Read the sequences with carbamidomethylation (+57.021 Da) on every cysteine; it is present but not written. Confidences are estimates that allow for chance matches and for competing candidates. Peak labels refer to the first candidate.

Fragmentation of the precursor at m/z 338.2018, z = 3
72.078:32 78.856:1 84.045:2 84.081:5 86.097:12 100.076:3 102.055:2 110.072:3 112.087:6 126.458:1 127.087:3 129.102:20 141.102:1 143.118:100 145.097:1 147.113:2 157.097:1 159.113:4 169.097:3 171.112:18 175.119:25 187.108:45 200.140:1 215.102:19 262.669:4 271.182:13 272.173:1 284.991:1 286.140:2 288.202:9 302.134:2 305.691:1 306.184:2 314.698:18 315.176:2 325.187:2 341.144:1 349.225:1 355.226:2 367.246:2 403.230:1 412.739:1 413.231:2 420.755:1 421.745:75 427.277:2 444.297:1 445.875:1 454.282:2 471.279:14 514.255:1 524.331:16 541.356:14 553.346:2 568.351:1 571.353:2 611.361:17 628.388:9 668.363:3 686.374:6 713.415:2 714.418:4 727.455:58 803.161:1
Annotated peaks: 86.097 -> imm L/I | 112.087 -> imm R-NH3 | 143.118 -> a2 | 159.113 -> internal-VS-CO | 169.097 -> internal-VS-H2O | 171.112 -> b2 | 175.119 -> y1 | 187.108 -> internal-VS | 215.102 -> internal-VD | 262.669 -> y4-NH3++ | 271.182 -> y4++ | 286.140 -> b3 | 302.134 -> internal-DVS | 305.691 -> y5-H2O++ | 306.184 -> y5-NH3++ | 314.698 -> y5++ | 355.226 -> y6-H2O++ | 367.246 -> internal-PLR | 412.739 -> y7-H2O++ | 413.231 -> y7-NH3++ | 421.745 -> y7++ | 427.277 -> y3-NH3 | 471.279 -> y8++ | 524.331 -> y4-NH3 | 541.356 -> y4 | 611.361 -> y5-NH3 | 628.388 -> y5 | 727.455 -> y6
Top hit: AVDVSPLRR
Posterior probability: 0.99
Molecular formula: C43H77N15O13 | Monoisotopic mass: 1011.5825 Da | Precursor error: +1.0 ppm | Intensity explained: 80% | Bond coverage: 6 of 8 | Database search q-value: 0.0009 | Species: Sordaria macrospora | Neutral mass: 1011.584 Da | Specificity: one end was not made by the enzyme | Order taken from the database: P6-R8

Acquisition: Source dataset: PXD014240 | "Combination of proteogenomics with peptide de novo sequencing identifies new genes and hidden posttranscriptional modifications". The sample under study is from Sordaria macrospora. Experimental condition: strain: R19027 (wild type); genotype: wild type; genome: PRJNA391581; material: mycelium; time: 7 days; medium: BMM liquid medium; method: trypsin digestion, pH 8. Enzymatic digestion was performed using trypsin.